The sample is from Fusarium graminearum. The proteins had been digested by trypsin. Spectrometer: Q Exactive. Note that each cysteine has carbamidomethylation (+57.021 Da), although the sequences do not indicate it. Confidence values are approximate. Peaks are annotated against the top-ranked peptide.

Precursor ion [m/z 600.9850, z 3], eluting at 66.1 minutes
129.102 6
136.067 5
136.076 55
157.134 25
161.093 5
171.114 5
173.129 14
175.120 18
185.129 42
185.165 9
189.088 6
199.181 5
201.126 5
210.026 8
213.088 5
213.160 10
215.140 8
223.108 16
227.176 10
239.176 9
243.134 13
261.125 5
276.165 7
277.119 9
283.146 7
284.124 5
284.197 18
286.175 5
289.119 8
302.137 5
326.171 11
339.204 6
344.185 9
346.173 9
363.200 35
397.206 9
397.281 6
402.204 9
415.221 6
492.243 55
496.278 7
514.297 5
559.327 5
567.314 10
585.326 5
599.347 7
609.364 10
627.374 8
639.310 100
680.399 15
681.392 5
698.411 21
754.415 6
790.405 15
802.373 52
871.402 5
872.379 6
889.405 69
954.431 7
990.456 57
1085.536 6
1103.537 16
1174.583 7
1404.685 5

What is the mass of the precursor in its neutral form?
1799.933 Da, calculated as (m/z − 1.00728) × 3.

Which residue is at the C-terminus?
Arginine (R)

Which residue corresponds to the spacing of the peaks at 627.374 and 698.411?
The separation is 71.037, consistent with alanine (A) at residue mass 71.037.

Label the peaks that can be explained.
y1 +R 175.120 | y2 +T 276.165 | y3 +S 363.200 | y4 +E 492.243 | y5 +F 639.310 | y6 +Y 802.373 | y7 +S 889.405 | y8 +T 990.456 | y9 +L 1103.537 | y10 +A 1174.583 | y12 +ET 1404.685 | b2 +LA 185.129 | b3 +V 284.197 | b4 +L 397.281 | b6 +ET 627.374 | b7 +A 698.411 | y3-NH3 346.173 | y7-H2O 871.402 | y7-NH3 872.379 | y9-H2O 1085.536 | b6-H2O 609.364 | b7-H2O 680.399 | a2 157.134 | TS-CO internal 161.093 | AV internal 171.114 | VL-CO internal 185.165 | TS internal 189.088 | VL internal 213.160 | LT internal 215.140 | LE internal 243.134 | FE internal 277.119 | ETA-H2O internal 284.124 | TAL internal 286.175 | ETA internal 302.137 | LET-H2O internal 326.171 | LET internal 344.185 | LETA internal 415.221 | Imm-Y 136.076

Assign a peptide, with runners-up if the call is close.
{"LAVLETALTSYFESTR": "almost certain"}

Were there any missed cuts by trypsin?
There are none.

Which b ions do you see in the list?
b2, b3, b4, b6 and b7.